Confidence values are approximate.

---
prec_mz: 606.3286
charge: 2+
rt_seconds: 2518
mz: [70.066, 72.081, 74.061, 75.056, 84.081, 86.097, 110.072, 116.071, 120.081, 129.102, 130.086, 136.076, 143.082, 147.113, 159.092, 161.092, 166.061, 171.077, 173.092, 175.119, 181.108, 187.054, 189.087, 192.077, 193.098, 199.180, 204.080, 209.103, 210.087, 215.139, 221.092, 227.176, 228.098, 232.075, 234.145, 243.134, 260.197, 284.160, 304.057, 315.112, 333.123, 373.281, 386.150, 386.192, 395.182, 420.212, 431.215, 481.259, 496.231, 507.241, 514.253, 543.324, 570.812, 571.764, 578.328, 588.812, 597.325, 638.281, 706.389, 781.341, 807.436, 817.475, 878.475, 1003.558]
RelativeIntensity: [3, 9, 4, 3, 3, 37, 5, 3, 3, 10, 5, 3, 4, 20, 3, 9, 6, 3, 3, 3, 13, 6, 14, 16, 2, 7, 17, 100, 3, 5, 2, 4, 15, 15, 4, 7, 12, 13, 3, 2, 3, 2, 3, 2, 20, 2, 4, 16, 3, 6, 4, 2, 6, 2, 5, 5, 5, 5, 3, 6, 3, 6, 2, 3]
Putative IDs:
1) AHWTSQQILK, probability 99%
Elemental formula: C55H86N16O15
Calculated monoisotopic mass: 1210.6459 Da
Error: -2.6 ppm
Matched intensity: 57%
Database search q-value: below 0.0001
Source protein: Phosphoglycerate mutase (CNAG_07547, J9VHZ8)
Residues: 77-86
Protein's organism: Cryptococcus neoformans
Order taken from the database: S5-Q7
Peaks accounted for: b2+ at 209.103 | imm. L/I at 86.097 | b3+ at 395.182 | y1+ at 147.113 | internal TS at 189.087 | a2+ at 181.108 | y2+ at 260.197 | y1-H2O+ at 129.102 | internal TS-CO at 161.092 | internal IL-CO at 199.180 | y9++ at 570.812 | y7+ at 817.475 | imm. H at 110.072 | y1-NH3+ at 130.086 | precursor-H2O++ at 597.325 | imm. T at 74.061 | internal IL at 227.176 | imm. K-NH3 at 84.081 | internal TS-H2O at 171.077 | imm. W at 159.092 | y8+ at 1003.558 | b4+ at 496.231 | y3+ at 373.281

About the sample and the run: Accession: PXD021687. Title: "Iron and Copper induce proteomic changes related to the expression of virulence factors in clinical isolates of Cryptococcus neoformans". The sample is from Cryptococcus neoformans VNI. Proteolysis was carried out with trypsin. Source instrument: Q Exactive HF.